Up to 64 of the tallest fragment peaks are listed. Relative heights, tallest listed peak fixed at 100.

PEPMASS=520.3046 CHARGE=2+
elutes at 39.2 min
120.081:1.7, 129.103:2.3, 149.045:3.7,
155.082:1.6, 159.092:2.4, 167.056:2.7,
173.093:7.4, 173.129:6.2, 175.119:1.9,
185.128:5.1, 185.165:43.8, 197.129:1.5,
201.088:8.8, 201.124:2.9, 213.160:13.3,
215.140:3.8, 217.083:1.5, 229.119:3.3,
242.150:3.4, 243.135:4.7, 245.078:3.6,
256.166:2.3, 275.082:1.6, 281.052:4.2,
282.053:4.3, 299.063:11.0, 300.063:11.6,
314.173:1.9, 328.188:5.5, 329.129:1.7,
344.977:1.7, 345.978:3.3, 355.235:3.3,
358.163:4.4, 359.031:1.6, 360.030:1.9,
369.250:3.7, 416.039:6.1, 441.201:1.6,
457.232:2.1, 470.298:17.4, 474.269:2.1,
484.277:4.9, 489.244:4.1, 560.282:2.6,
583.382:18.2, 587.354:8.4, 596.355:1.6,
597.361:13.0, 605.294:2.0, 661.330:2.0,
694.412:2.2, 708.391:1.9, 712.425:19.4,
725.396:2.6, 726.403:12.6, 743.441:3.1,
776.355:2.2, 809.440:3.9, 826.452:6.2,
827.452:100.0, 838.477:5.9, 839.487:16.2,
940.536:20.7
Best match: VLDELTLAR(+10)
Est. probability: 99%
Also possible: none in contention
PTMs: a heavy SILAC label on R9; Matched intensity: 60%; Bond coverage: 8 of 8; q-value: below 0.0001; Precursor neutral mass: 1038.595 Da; Residues whose order the peaks leave open: none
Identified fragments: y1 (185.128); a2 (185.165); internal LT-H2O (197.129); internal LD-CO (201.124); b2 (213.160); internal LT (215.140); internal DE-CO (217.083); internal LD (229.119); internal EL (243.135); internal DE (245.078); y2 (256.166); b3 (328.188); internal LDE (358.163); y3 (369.250); b4 (457.232); y4 (470.298); y5 (583.382); y6-H2O (694.412); y6 (712.425); y7-H2O (809.440); y7 (827.452); y8 (940.536)

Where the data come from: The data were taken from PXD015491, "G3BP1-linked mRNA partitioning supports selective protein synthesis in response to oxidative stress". Organism(s): Homo sapiens. Sample conditions: strain: PC-3; material: cells; extract: streptavidin pull-down of APEX-biotinylated proteins; silac mix: light empty-vector APEX control and heavy APEX-G3BP1. Proteolysis: trypsin. Setup: Orbitrap Fusion Lumos, HCD.